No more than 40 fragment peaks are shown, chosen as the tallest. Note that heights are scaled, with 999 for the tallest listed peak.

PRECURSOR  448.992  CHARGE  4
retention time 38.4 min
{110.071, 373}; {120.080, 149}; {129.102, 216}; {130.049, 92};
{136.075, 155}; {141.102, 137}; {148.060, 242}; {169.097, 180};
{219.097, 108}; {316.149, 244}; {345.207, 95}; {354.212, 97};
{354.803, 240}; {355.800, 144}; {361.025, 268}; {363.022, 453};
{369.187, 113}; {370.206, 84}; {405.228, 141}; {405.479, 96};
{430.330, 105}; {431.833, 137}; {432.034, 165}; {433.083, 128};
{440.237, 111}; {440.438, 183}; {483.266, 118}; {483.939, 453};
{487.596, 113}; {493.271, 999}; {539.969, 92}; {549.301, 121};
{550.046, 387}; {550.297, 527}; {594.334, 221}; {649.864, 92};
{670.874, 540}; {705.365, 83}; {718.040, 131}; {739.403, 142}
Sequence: [-17.0265]-QRTPKIQVYSRHPAE
Conf.: high
Runners-up: nothing close
Mods: cyclisation to pyroglutamate on the N-terminus | Molecular formula: C79H125N25O23 | Monoisotopic mass: 1791.9380 Da | Intensity explained: 44% | Backbone bonds with an ion: 7 of 14 | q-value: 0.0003 | Protein match: Beta-2-microglobulin (B2M, P61769) | Taxon: Homo sapiens | Stretches of unproven order: Q1-T3, P4-K5, Q7-R11
Assigned peaks:
Imm-H 110.071
y1-H2O 130.049
Imm-Y 136.075
PA-CO internal 141.102
y1 148.060
PA internal 169.097
y2 219.097
y3 316.149
b6-H2O 2+ 345.207
b6 2+ 354.212
b3 369.187
b12 3+ 493.271
b5 594.334
b11 2+ 670.874
b12 2+ 739.403

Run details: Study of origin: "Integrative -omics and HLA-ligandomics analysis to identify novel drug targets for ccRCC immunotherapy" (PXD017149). Sample origin: Homo sapiens. Experimental condition: material: tumor tissue; clinical group: clear cell renal cell carcinoma; extract: HLA class II peptides (Tü39 and L243 immunoprecipitation). Prep note: protease digestion skipped. Spectra were acquired by HCD fragmentation; the instrument was LTQ Orbitrap.